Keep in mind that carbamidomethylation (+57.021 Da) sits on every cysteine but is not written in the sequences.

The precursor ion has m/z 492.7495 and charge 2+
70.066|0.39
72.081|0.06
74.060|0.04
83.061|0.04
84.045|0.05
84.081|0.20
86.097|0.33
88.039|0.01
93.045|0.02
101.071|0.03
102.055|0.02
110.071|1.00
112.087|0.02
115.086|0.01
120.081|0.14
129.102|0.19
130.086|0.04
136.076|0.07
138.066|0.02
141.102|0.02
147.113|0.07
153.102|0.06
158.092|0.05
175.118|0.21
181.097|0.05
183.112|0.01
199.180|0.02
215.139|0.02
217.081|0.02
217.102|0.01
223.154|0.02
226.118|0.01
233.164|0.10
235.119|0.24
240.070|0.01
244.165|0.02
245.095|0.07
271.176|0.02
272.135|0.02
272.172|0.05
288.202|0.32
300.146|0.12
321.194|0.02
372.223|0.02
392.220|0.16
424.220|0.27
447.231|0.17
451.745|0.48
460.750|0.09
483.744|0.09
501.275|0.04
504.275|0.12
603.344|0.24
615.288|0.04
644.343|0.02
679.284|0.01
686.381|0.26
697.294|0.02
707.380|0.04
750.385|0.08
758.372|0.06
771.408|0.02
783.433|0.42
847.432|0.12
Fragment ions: immonium P = 70.066; immonium V = 72.081; immonium E-H2O = 84.045; immonium L/I = 86.097; immonium E = 102.055; immonium H = 110.071; immonium R-NH3 = 112.087; y1-NH3 = 158.092; y1 = 175.118; int. SE = 217.081; int. PM(ox)-CO = 217.102; b2 = 235.119; int. PM(ox) = 245.095; y2-NH3 = 271.176; y2 = 288.202; y7-CH4SO^2 = 392.220; y7^2 = 424.220; prec-CH4SO^2 = 460.750; prec-H2O^2 = 483.744; y4 = 504.275; y5 = 603.344; b6-H2O = 679.284; y6-CH4SO = 686.381; b6 = 697.294; y6 = 750.385; y7-CH4SO = 783.433; y7 = 847.432
Proposed sequence: HPM(ox)VSELR, probability 99%
Molecular formula: C41H69N13O13S; Share of listed intensity explained: 67%; Backbone bonds with an ion: 6 of 7; Protein match: FERM domain-containing protein 5,FERM domain-containing protein 3 (MEDL_68845, A0A8S3VIJ2); Taxon: Mytilus edulis; Measured neutral mass: 983.484 Da; Residues the ladder does not order: S5-E6

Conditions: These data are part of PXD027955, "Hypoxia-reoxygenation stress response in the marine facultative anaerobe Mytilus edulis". This sample is of Mytilus edulis origin. Proteolysis: trypsin. The spectra were recorded on Q Exactive.